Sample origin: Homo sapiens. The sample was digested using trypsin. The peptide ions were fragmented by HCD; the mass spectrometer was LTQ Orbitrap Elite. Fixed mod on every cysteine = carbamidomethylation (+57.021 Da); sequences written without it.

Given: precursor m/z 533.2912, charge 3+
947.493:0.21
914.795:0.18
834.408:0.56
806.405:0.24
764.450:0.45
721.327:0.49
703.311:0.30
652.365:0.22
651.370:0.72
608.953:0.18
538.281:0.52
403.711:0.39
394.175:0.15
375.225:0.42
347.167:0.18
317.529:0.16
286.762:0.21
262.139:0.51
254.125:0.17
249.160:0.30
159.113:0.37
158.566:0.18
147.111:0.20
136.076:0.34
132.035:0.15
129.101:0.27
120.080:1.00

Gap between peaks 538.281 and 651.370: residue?
Observed 113.089, residue mass 113.084, matched to leucine or isoleucine (L/I).

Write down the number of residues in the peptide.
Residue count: 13.

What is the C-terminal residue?
K, that is, lysine.

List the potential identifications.
FSDRNTLIIYLDK
Confidence in the match: 99%
Also possible: -

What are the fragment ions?
147.111 = y1+, 262.139 = y2+, 375.225 = y3+, 538.281 = y4+, 651.370 = y5+, 764.450 = y6+, 721.327 = b6+, 834.408 = b7+, 947.493 = b8+, 129.101 = y1-H2O+, 703.311 = b6-H2O+, 120.080 = Imm-F, 136.076 = Imm-Y

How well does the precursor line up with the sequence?
The deviation from the calculated m/z of 533.2910 is +0.4 ppm.

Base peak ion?
That's Imm-F at m/z 120.080, in other words the immonium ion of phenylalanine.